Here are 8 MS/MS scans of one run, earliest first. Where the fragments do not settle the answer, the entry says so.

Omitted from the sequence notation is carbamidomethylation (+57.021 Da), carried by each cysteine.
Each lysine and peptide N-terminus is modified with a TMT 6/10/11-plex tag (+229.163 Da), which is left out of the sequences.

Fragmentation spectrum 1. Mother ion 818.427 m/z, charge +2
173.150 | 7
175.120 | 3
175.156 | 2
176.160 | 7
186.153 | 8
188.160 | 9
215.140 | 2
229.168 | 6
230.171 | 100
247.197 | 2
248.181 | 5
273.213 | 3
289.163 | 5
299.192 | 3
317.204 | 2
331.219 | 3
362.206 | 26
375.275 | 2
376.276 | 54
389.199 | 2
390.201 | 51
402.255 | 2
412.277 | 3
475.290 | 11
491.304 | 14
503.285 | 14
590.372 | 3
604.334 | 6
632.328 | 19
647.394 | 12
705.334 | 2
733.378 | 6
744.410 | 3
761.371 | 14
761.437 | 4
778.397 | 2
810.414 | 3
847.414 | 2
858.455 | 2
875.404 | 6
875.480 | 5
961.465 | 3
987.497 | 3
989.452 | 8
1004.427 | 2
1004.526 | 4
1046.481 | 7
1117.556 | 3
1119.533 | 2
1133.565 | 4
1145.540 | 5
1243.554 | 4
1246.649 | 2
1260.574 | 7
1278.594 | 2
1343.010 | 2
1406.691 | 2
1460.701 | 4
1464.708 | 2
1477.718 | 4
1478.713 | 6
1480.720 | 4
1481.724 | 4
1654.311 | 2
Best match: CIEENNGVDK [0.85] / CLEENNGVDK [0.15]
Peak labels (top candidate): y1 = 376.276 | y2 = 491.304 | y3 = 590.372 | y4 = 647.394 | y5 = 761.437 | y6 = 875.480 | y7 = 1004.526 | y8 = 1133.565 | y9 = 1246.649 | b1 = 390.201 | b2 = 503.285 | b3 = 632.328 | b4 = 761.371 | b6 = 989.452 | b7 = 1046.481 | b8 = 1145.540 | b9 = 1260.574 | y5-NH3 = 744.410 | y6-NH3 = 858.455 | y7-NH3 = 987.497 | b9-NH3 = 1243.554 | a1 = 362.206 | a2 = 475.290 | a3 = 604.334 | a4 = 733.378 | a6 = 961.465 | a8 = 1117.556 | intact tag = 230.171

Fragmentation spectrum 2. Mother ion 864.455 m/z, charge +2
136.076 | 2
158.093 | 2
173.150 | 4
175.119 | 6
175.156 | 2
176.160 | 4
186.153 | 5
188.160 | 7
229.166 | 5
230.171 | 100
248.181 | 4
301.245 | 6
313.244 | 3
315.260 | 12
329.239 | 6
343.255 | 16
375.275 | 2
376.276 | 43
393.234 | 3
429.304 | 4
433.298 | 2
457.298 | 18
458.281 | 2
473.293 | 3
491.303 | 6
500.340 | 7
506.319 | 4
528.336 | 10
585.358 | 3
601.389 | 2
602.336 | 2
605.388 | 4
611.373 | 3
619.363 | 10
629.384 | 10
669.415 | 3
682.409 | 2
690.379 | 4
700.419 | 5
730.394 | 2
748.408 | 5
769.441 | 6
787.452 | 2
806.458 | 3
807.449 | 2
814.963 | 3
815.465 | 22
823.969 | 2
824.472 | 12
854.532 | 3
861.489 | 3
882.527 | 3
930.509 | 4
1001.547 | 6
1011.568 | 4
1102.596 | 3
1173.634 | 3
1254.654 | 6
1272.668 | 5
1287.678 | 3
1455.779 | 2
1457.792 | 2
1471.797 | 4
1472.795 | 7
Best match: LNATAS(+79.97)LEQDK [0.99]
Organism: Mus musculus
Peak labels: y1 = 376.276 | y2 = 491.303 | y3 = 619.363 | y4 = 748.408 | y5 = 861.489 | b1 = 343.255 | b2 = 457.298 | b3 = 528.336 | b4 = 629.384 | b5 = 700.419 | y2-H2O = 473.293 | y3-NH3 = 602.336 | y4-H2O = 730.394 | y6-H3PO4 = 930.509 | y7-H3PO4 = 1001.547 | y8-H3PO4 = 1102.596 | y9-H3PO4 = 1173.634 | y10-H3PO4 = 1287.678 | b4-H2O = 611.373 | b5-H2O = 682.409 | b6-H3PO4 = 769.441 | b7-H3PO4 = 882.527 | b8-H3PO4 = 1011.568 | b10-H3PO4 = 1254.654 | a1 = 315.260 | a2 = 429.304 | a3 = 500.340 | a4 = 601.389 | precursor-H3PO4++ = 815.465 | intact tag = 230.171

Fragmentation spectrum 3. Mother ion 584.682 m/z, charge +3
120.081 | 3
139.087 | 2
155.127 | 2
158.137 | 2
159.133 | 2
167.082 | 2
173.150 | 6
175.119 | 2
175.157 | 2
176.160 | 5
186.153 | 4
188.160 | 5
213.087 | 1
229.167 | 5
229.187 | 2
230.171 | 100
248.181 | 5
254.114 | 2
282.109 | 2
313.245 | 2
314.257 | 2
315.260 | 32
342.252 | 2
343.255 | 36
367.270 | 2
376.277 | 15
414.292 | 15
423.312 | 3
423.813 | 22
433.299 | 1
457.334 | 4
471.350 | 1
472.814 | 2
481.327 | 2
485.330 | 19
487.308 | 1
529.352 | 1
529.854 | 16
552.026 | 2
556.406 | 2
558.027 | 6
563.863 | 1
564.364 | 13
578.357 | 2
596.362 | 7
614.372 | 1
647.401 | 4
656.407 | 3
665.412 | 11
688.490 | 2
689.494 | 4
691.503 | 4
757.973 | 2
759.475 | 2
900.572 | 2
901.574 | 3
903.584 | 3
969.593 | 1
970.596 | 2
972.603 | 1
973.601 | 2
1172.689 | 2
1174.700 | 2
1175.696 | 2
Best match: IPSS(+79.97)PDLKK [0.95]
Organism: Mus musculus
Peak labels: y1 = 376.277 | y2++ = 367.270 | y3++ = 423.813 | y4++ = 481.327 | y5++ = 529.854 | b1 = 343.255 | y4-NH3++ = 472.814 | y6-H3PO4++ = 564.364 | y8-H3PO4++ = 656.407 | b4-H3PO4 = 596.362 | a1 = 315.260 | precursor-H3PO4+++ = 552.026 | intact tag = 230.171

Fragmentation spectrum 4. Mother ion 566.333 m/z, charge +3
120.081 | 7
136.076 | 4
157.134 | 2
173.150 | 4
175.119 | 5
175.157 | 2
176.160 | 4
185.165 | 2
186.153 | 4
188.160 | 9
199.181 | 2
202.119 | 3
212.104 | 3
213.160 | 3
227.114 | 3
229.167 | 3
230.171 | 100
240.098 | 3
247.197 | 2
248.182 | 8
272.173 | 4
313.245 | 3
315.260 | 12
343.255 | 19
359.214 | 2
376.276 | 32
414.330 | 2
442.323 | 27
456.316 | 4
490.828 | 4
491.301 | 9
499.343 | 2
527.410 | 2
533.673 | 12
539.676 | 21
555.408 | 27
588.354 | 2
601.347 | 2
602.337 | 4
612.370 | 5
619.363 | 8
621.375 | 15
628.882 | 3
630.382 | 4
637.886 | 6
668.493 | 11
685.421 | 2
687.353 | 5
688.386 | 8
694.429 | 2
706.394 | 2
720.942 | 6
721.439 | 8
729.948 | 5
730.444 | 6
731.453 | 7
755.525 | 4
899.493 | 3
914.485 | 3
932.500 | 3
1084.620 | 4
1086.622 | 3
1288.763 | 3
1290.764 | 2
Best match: IVLISRS(+79.97)QDK [0.95]
Peak labels: y1 = 376.276 | y2 = 491.301 | y3 = 619.363 | b1 = 343.255 | b2 = 442.323 | b3 = 555.408 | b4 = 668.493 | b5 = 755.525 | b6++ = 456.316 | y3-H2O = 601.347 | y3-NH3 = 602.337 | y4-H3PO4 = 688.386 | y9-H3PO4++ = 628.882 | b7-H3PO4++ = 490.828 | b9-H3PO4++ = 612.370 | a1 = 315.260 | a2 = 414.330 | a3 = 527.410 | precursor-H3PO4+++ = 533.673 | intact tag = 230.171

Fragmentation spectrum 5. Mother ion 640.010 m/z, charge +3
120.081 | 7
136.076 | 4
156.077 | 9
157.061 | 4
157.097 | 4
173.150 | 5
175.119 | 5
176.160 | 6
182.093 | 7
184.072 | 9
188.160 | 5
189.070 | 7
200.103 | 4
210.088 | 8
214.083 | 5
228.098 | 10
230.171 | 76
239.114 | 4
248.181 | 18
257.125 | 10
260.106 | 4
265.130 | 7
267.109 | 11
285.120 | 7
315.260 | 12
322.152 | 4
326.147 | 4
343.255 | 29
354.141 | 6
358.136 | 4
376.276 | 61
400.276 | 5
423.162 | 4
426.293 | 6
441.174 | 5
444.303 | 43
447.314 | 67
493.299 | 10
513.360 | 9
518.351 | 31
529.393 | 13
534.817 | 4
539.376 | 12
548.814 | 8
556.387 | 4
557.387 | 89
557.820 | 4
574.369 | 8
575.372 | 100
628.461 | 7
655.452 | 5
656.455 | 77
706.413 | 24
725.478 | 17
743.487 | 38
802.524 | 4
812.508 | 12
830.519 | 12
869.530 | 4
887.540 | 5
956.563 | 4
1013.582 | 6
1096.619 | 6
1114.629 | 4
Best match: ITLVSSGS(+79.97)GTMGAAK [0.75] / ITLVSSGSGT(+79.97)MGAAK [0.20]
Organism: Mus musculus
Peak labels (top candidate): y1 = 376.276 | y2 = 447.314 | y3 = 518.351 | y4 = 575.372 | y5 = 706.413 | b1 = 343.255 | b2 = 444.303 | b3 = 557.387 | b4 = 656.455 | b5 = 743.487 | b6 = 830.519 | b7 = 887.540 | b2-H2O = 426.293 | b3-H2O = 539.376 | b5-H2O = 725.478 | b6-H2O = 812.508 | b7-H2O = 869.530 | b8-H3PO4 = 956.563 | b9-H3PO4 = 1013.582 | b10-H3PO4 = 1114.629 | a1 = 315.260 | a3 = 529.393 | a4 = 628.461 | a6 = 802.524 | internal MG = 189.070 | internal GAA = 200.103 | internal MGA = 260.106 | intact tag = 230.171

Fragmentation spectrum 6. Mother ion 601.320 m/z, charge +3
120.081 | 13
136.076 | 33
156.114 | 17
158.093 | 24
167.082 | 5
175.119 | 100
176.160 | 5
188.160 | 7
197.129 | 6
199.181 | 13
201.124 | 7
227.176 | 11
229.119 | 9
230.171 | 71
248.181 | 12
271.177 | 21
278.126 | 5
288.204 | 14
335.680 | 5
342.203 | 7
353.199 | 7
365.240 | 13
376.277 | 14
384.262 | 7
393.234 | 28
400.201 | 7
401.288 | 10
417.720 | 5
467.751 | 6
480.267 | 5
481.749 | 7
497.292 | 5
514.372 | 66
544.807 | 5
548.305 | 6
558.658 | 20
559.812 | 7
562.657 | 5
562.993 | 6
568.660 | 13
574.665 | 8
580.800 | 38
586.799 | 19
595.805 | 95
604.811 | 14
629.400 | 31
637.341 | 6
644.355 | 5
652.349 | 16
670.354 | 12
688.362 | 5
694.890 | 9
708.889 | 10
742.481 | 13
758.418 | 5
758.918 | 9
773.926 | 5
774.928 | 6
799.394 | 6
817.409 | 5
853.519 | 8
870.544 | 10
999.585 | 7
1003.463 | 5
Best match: YSS(+79.97)REQLDLLLR [0.90] / YS(+79.97)SREQLDLLLR [0.05]
Organism: Mus musculus
Peak labels (top candidate): y1 = 175.119 | y2 = 288.204 | y3 = 401.288 | y4 = 514.372 | y5 = 629.400 | y6 = 742.481 | y7 = 870.544 | y8 = 999.585 | b1 = 393.234 | b2 = 480.267 | y1-NH3 = 158.093 | y2-NH3 = 271.177 | y3-NH3 = 384.262 | y7-NH3 = 853.519 | b4-H3PO4++ = 353.199 | b5-H3PO4++ = 417.720 | b6-H3PO4++ = 481.749 | b8-H3PO4++ = 595.805 | b9-H3PO4++ = 652.349 | b10-H3PO4++ = 708.889 | a1 = 365.240 | precursor-H3PO4+++ = 568.660 | internal LL-CO = 199.181 | internal LD-CO = 201.124 | internal LL = 227.176 | internal LD = 229.119 | internal LDL = 342.203 | imm Y = 136.076 | intact tag = 230.171

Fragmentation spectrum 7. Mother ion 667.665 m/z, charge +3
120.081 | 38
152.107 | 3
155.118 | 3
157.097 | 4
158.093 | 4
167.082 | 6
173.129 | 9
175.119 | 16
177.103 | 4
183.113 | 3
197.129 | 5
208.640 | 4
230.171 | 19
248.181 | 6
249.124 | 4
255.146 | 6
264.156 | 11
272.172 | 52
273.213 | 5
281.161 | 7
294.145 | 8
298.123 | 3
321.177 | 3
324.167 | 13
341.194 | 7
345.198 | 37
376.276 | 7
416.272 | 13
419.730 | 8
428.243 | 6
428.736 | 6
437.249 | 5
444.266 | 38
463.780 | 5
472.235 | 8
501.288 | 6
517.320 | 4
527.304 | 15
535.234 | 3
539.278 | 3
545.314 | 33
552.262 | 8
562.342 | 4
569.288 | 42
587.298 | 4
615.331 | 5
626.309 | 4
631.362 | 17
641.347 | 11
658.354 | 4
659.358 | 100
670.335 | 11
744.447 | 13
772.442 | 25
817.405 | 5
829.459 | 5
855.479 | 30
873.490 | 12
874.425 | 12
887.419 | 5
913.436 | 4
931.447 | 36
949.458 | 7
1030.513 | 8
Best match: DVTNLTVGGFTPMS(+79.97)PR [0.98]
Organism: Mus musculus
Peak labels: y1 = 175.119 | y2 = 272.172 | b1 = 345.198 | b2 = 444.266 | b3 = 545.314 | b4 = 659.358 | b5 = 772.442 | b6 = 873.490 | y1-NH3 = 158.093 | y2-NH3 = 255.146 | y3-H3PO4 = 341.194 | y4-H3PO4 = 472.235 | y5-H3PO4 = 569.288 | y6-H3PO4 = 670.335 | y7-H3PO4 = 817.405 | y8-H3PO4 = 874.425 | y9-H3PO4 = 931.447 | y10-H3PO4 = 1030.513 | b3-H2O = 527.304 | b4-H2O = 641.347 | b6-H2O = 855.479 | a2 = 416.272 | a3 = 517.320 | a4 = 631.362 | a5 = 744.447 | internal VG = 157.097 | internal FT = 249.124 | imm F = 120.081 | intact tag = 230.171

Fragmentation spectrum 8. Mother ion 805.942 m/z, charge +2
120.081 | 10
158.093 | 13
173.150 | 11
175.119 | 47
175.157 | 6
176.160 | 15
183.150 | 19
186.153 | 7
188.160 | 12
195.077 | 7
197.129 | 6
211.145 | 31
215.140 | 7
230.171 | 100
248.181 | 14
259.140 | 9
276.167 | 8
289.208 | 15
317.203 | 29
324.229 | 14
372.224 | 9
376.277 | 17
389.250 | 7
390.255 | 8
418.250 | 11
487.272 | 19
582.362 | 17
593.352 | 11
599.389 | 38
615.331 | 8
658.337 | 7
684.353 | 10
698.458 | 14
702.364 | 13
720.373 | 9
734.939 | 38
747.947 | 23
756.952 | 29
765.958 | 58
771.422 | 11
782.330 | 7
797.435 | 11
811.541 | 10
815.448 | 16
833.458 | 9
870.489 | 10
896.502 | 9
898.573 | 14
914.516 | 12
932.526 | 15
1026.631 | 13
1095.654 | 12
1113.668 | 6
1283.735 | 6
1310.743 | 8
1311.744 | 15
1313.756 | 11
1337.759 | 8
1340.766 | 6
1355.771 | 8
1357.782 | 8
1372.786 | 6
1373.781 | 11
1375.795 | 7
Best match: STS(+79.97)QSIVPLLTR [0.98]
Organism: Mus musculus
Peak labels: y1 = 175.119 | y2 = 276.167 | y3 = 389.250 | y5 = 599.389 | y6 = 698.458 | y7 = 811.541 | y8 = 898.573 | y9 = 1026.631 | b1 = 317.203 | b2 = 418.250 | y1-NH3 = 158.093 | y2-NH3 = 259.140 | y3-NH3 = 372.224 | y5-NH3 = 582.362 | y10-H3PO4 = 1095.654 | b3-H3PO4 = 487.272 | b4-H3PO4 = 615.331 | b5-H3PO4 = 702.364 | b5-H2O = 782.330 | b6-H3PO4 = 815.448 | b7-H3PO4 = 914.516 | a1 = 289.208 | a2 = 390.255 | precursor-H3PO4++ = 756.952 | internal PLL = 324.229 | intact tag = 230.171

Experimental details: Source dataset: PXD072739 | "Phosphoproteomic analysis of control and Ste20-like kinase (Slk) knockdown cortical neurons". Sample source (organism): Mus musculus. The sample: material: cultured cortical neurons; time: 14-15 days in vitro; medium: Basal Medium Eagle with B-27, FBS, glucose, L-glutamine; extract: phosphopeptide enrichment; mixed conditions: control vector (channels 126-128C) and Slk knockdown shRNA (channels 129N-131). Proteins were cut into peptides with trypsin. The spectra come from Q Exactive, and fragmentation was by HCD.